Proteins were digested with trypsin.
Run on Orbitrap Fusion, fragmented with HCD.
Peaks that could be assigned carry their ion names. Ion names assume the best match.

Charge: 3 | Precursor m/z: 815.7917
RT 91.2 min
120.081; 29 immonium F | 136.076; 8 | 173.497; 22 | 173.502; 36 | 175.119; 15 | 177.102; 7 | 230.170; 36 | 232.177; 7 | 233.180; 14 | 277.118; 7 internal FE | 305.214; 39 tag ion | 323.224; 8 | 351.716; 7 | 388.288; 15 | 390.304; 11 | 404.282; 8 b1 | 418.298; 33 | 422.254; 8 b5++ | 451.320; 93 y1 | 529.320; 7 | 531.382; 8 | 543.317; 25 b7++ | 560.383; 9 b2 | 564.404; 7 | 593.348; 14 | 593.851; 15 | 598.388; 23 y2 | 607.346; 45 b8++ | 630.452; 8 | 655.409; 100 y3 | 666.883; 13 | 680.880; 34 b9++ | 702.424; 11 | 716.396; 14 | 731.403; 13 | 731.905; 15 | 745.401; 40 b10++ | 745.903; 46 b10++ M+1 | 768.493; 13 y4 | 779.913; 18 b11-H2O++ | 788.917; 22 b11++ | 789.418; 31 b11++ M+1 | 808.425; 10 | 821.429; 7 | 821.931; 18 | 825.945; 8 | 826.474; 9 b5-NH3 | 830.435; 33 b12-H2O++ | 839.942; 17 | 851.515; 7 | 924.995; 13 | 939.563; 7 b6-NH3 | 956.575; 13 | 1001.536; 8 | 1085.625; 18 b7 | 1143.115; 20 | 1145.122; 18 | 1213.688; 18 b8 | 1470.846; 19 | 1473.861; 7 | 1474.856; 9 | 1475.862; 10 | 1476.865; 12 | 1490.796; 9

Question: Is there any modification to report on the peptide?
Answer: Yes. Modification entry: a TMTpro tag on the N-terminus and a TMTpro tag on K16.

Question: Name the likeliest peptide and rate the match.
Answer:
1. [TMTpro]-VRPGELEQFESTIGFK[TMTpro] (prob. 99%)

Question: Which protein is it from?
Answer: Erythrocyte membrane protein band 4.1-like 2 (Epb41l2, A0A0G2K162), residues 454 to 469.

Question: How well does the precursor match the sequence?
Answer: The m/z calculates to 815.7926, so the error is -1.1 ppm.

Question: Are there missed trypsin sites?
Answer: None.